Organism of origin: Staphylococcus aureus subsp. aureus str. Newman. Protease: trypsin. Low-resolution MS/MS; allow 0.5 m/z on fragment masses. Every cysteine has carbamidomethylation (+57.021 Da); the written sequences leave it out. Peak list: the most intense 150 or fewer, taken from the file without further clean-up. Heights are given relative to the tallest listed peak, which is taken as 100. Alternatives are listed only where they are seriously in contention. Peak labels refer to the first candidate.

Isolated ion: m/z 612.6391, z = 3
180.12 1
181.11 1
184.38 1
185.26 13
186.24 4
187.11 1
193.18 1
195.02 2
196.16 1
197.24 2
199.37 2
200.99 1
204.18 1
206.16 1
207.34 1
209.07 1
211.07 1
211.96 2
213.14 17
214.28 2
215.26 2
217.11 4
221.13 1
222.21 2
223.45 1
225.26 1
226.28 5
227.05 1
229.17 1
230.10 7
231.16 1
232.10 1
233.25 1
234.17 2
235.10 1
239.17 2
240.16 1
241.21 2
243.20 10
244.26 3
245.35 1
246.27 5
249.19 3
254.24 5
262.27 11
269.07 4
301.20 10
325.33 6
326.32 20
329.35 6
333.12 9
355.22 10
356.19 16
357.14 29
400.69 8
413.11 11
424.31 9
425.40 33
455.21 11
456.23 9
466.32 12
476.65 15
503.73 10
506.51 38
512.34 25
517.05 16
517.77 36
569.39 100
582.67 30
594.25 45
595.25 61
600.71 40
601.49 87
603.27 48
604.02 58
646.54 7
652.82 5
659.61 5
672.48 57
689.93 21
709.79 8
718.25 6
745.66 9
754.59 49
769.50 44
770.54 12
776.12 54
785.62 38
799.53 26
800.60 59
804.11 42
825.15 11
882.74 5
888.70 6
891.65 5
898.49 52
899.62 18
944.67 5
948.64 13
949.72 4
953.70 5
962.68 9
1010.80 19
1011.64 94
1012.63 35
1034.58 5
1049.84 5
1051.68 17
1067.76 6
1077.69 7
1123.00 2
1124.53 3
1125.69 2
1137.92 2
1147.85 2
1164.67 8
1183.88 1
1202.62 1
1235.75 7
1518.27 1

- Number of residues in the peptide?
  Residues: 16.

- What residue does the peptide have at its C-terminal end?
  It is lysine (K).

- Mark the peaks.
  601.49 y5; 672.48 y6; 785.62 y7; 948.64 y8; 689.93 y12++; 754.59 y13++; 503.73 y13+++; 804.11 y14++; 230.10 b2; 329.35 b3; 888.70 b8; 1051.68 b9; 1164.67 b10; 582.67 b10++; 1235.75 b11; 745.66 y13-H2O++; 213.14 b2-NH3; 1034.58 b9-NH3; 301.20 a3 or y5++; 949.72 y8 isotope

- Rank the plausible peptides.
  DNVESTNKYLAPVEEK (prob. 0.99)

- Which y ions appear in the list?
  y5, y6, y7, y8, y12, y13 and y14.

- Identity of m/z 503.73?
  Ion y13+++ is the peak at m/z 503.73: the last 13 residues (ESTNKYLAPVEEK), charge 3+.

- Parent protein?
  Septation ring formation regulator EzrA (ezrA, A6QHQ1), residues 72 to 87.

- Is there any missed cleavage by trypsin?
  Yes, 1; the enzyme did not cut after K8.